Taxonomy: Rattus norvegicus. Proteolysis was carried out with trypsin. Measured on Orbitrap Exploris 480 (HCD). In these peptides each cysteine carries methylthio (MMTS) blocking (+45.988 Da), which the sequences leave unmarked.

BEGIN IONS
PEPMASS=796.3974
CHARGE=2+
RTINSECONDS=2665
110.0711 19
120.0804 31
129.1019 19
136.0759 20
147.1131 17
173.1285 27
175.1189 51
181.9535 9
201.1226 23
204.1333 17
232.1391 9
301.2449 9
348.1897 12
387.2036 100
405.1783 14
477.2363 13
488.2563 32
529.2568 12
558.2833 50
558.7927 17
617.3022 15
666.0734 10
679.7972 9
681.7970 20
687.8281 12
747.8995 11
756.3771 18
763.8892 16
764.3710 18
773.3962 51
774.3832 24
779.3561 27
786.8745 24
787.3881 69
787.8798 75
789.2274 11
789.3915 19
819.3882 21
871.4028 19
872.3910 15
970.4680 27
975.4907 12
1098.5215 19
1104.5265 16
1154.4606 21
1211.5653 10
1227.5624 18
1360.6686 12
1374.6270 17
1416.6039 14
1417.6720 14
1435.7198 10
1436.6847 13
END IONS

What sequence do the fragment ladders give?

Neutral precursor mass: 1590.780 Da, from m/z 796.3974 at charge 2+.

y series from the C-terminal end, starting value H2O + H+ (19.018):
y1 175.1189: +156.1011 = R
y2 232.1391: +57.0202 = G
y4 488.2563: +256.1172 = a mass that would fit Q + Q
y5 617.3022: +129.0459 = E
y6 773.3962: +156.0940 = R
How far from the last y ion to MH+? 818.39 = a gap, not read here

b series | from N-terminus | start H+ (1.007):
b2 201.1226: +200.1153 = a gap, perhaps L/I + S, or T + V
b3 348.1897: +147.0671 = F
b4 477.2363: +129.0466 = E
b? 819.3882: +342.1519 = a gap, not read here
b? 975.4907: +156.1025 = R
b? 1104.5265: +129.0358 = E
b? 1417.6720: +313.1455 = a gap, not read here
From the final b ion to the full peptide (MH+, water subtracted): 156.10 = R

The steps fix {200.1153}FE{342.1519}RE{256.1172}GR, where a mass stands for residues that they leave open.

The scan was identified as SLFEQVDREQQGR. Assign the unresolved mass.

200.1153: SL, 200.116 by calculation
342.1519: QVD, 342.154 by calculation
256.1172: QQ, 256.117 by calculation
Total: 1590.775 Da calculated, 1590.780 Da from the precursor.

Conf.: 99%
Fragment assignments: 120.0804 Imm-F; 173.1285 a2; 175.1189 y1; 201.1226 b2; 232.1391 y2; 348.1897 b3; 387.2036 y6^2; 405.1783 FEQ internal; 477.2363 b4; 488.2563 y4; 558.2833 y9^2; 617.3022 y5; 687.8281 y11-NH3^2; 756.3771 y6-NH3; 773.3962 y6; 787.3881 parent-H2O^2; 787.8798 parent-NH3^2; 819.3882 b7; 871.4028 y7-NH3; 970.4680 y8-NH3; 975.4907 b8; 1098.5215 y9-NH3; 1104.5265 b9; 1227.5624 y10-NH3; 1360.6686 b11; 1374.6270 y11-NH3; 1417.6720 b12